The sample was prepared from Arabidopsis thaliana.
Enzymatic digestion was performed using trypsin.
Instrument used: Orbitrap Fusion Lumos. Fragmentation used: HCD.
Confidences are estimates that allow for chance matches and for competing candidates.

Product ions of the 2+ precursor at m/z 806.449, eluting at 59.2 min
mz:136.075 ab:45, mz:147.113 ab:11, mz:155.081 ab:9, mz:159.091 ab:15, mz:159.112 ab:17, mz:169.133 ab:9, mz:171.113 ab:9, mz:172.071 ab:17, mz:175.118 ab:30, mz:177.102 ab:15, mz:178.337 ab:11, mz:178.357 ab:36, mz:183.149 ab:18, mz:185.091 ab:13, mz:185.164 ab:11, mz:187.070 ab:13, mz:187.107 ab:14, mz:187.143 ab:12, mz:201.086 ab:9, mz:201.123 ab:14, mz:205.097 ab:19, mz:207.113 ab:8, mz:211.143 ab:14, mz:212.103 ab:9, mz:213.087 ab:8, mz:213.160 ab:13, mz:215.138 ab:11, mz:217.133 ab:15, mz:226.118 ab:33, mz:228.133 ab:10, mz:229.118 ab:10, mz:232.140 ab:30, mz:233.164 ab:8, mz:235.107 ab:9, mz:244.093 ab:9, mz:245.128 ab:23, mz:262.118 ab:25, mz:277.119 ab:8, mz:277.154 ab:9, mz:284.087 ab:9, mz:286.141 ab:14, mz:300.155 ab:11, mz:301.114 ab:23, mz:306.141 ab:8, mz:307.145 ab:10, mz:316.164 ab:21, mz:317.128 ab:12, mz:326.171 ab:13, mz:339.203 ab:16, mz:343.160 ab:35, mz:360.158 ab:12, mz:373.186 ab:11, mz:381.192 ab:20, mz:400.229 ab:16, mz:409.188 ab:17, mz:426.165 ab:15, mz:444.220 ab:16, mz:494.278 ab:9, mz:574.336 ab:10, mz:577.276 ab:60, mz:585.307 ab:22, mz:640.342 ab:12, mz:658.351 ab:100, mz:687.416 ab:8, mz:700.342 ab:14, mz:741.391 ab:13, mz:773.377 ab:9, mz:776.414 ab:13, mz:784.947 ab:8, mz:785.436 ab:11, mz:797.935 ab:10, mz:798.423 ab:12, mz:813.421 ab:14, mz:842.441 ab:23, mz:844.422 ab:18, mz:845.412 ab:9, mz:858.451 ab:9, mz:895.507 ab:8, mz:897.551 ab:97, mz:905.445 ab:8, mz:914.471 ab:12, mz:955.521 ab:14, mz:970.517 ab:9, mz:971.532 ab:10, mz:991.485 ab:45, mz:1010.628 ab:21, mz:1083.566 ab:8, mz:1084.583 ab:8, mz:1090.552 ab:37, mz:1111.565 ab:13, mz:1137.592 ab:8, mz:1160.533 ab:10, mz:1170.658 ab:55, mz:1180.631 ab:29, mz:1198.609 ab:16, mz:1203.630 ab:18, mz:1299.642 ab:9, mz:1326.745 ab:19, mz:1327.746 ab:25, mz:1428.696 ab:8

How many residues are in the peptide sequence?
A total of 15 residues.

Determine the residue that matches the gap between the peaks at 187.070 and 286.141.
The difference is 99.071, which corresponds to valine (V), residue mass 99.068.

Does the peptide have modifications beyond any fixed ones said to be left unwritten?
Yes: carbamidomethylation on C6.

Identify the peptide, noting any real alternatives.
DAVGVC[+57.0215]LPLINATIR
ID confidence: 0.99

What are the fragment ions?
y1 175.12
y5 574.34
y6 687.42
y8 897.55
y9 1010.63
y10 1170.66
y12 1326.75
b2 187.07
b3 286.14
b4 343.16
precursor-NH3²⁺ 797.94
y12+i 1327.75

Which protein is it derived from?
Survival protein SurE-like phosphatase/nucleotidase domain-containing protein (At1g72880, A0A178WAH4), residues 205 to 219; number of other genes with the same peptide: 4.

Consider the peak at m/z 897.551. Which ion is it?
The ion y8 accounts for m/z 897.551: the last 8 residues (PLINATIR), charge 1+.

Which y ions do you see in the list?
y1, y5, y6, y8, y9, y10 and y12.

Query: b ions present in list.
b2, b3 and b4.